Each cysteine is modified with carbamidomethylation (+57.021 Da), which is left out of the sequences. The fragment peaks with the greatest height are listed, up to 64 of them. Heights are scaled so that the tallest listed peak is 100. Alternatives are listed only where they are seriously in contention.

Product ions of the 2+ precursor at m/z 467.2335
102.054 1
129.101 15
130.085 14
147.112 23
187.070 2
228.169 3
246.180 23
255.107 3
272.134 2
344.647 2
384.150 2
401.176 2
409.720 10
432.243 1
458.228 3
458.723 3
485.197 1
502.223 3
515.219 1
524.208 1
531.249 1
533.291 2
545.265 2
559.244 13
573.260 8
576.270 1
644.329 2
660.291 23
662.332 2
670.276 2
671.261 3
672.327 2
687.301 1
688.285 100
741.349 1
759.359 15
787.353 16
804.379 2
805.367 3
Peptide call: DRETGEVK
Probability: 99%
Could also be: nothing close
Formula: C37H64N12O16
Precursor error: -4.1 ppm
Matched intensity: 92%
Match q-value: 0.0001
Residues the ladder does not order: none
Labelled peaks:
688.29: b6
246.18: y2
660.29: a6
147.11: y1
787.35: b7
129.10: y1-18
759.36: a7
130.09: y1-17
559.24: b5
409.72: y7^2
255.11: b2-17
671.26: b6-17
228.17: y2-18
458.72: p-17^2
458.23: p-18^2
502.22: b4
401.18: b3
662.33: y6
187.07: internal GE
272.13: b2
670.28: b6-18
384.15: b3-17
533.29: y5
344.65: b6^2
102.05: immonium E
531.25: a5
432.24: y4
485.20: b4-17

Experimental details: Proteins were digested with trypsin. Data were collected with HCD fragmentation on Orbitrap Fusion Lumos.